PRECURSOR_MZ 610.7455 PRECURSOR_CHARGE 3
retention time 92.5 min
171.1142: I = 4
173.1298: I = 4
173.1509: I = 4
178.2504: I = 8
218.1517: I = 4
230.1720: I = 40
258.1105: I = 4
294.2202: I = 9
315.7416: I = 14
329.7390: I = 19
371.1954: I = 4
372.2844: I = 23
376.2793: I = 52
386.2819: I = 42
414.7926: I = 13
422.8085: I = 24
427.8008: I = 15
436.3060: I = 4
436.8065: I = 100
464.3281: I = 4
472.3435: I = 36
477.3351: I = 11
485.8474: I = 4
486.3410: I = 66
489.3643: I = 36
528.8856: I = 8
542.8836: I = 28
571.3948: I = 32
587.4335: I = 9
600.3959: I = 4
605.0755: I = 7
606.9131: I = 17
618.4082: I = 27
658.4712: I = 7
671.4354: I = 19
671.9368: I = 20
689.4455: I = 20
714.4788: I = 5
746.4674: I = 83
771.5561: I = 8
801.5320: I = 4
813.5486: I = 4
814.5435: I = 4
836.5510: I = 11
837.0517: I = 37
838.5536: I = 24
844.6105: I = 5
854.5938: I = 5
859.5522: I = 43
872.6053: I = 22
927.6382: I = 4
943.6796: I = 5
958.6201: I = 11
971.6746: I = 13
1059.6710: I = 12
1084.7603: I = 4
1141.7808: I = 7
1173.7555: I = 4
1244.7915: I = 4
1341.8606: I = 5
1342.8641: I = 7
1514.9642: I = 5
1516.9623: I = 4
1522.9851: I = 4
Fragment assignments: 376.2793 is y1 +K(+229.16); 489.3643 is y2 +I; 618.4082 is y3 +E; 689.4455 is y4 +A; 746.4674 is y5 +G; 859.5522 is y6 +L; 958.6201 is y7 +V; 1059.6710 is y8 +T; 587.4335 is b1 +(+229.16)-K(+229.16); 294.2202 is b1++; 658.4712 is b2 +A; 329.7390 is b2++; 771.5561 is b3 +L; 386.2819 is b3++; 872.6053 is b4 +T; 436.8065 is b4++; 971.6746 is b5 +V; 486.3410 is b5++; 1084.7603 is b6 +L; 542.8836 is b6++; 1141.7808 is b7 +G; 571.3948 is b7++; 606.9131 is b8++ +A; 1341.8606 is b9 +E; 671.4354 is b9++; 600.3959 is y3-H2O; 854.5938 is b4-H2O; 427.8008 is b4-H2O++; 477.3351 is b5-H2O++; 844.6105 is a4; 943.6796 is a5; 605.0755 is p-NH3+++; 171.1142 is int LG; 258.1105 is int GAE; 371.1954 is int LGAE; 230.1720 is cleaved tag; 671.9368 is b9++ isotope; 1342.8641 is b9 isotope
Putative peptide: (+229.16)-K(+229.16)ALTVLGAEIK(+229.16), high, 99%
Mods: a TMT 6/10/11-plex tag on the N-terminus, a TMT 6/10/11-plex tag on K1 and a TMT 6/10/11-plex tag on K11
Molecular formula: C76[13C]12H155N16[15N]3O21
Bonds covered: 10 of 10
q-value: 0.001
Protein: Ribosomal RNA small subunit methyltransferase G (rsmG, Q24MA0)
Protein's organism: Desulfitobacterium hafniense
Precursor neutral mass: 1829.215 Da

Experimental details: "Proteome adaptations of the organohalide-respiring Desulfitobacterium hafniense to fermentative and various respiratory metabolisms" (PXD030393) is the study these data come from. Biological source: Desulfitobacterium hafniense DCB-2. Recorded for this sample: strain: DCB-2; material: cells; extract: OFF-Gel peptide fraction; fraction: 11. Digestion of the proteins employed trypsin. The mass spectrometer used was Orbitrap Fusion Lumos, with HCD as the fragmentation method.